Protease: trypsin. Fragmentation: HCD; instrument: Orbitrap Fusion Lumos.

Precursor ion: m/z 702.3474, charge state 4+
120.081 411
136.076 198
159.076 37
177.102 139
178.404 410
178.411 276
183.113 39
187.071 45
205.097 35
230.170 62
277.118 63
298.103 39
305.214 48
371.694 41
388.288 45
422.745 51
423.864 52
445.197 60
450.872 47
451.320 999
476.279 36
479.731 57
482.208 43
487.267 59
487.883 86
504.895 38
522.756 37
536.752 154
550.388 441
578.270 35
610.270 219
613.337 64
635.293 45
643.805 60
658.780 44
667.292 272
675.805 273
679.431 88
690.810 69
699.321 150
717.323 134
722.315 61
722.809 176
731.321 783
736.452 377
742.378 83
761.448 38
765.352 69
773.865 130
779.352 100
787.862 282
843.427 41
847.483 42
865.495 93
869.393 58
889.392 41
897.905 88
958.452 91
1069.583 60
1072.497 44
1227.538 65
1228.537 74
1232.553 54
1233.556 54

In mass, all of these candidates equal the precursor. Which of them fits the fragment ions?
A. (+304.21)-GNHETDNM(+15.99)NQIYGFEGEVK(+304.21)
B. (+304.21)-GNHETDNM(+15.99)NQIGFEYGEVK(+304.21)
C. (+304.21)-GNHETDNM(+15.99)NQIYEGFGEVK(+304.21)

A, i.e. (+304.21)-GNHETDNM(+15.99)NQIYGFEGEVK(+304.21).

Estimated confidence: high, 99%
Fragment annotation:
- 120.081: imm(F)
- 136.076: imm(Y)
- 159.076: internal EG-CO
- 177.102: internal GF-CO
- 187.071: internal EG
- 205.097: internal GF
- 277.118: internal FE
- 305.214: whole tag
- 371.694: b4²⁺
- 451.320: y1
- 476.279: b2
- 479.731: b6²⁺
- 536.752: b7²⁺
- 550.388: y2
- 610.270: b8²⁺
- 613.337: b3
- 658.780: b9-NH3²⁺
- 667.292: b9²⁺
- 679.431: y3
- 722.315: b10-H2O²⁺
- 722.809: b10-NH3²⁺
- 731.321: b10²⁺
- 736.452: y4
- 742.378: b4
- 779.352: b11-NH3²⁺
- 787.862: b11²⁺
- 843.427: b5
- 847.483: y5-H2O
- 865.495: y5
- 869.393: b12²⁺
- 889.392: b13-NH3²⁺
- 897.905: b13²⁺
- 958.452: b6
- 1069.583: y7
- 1072.497: b7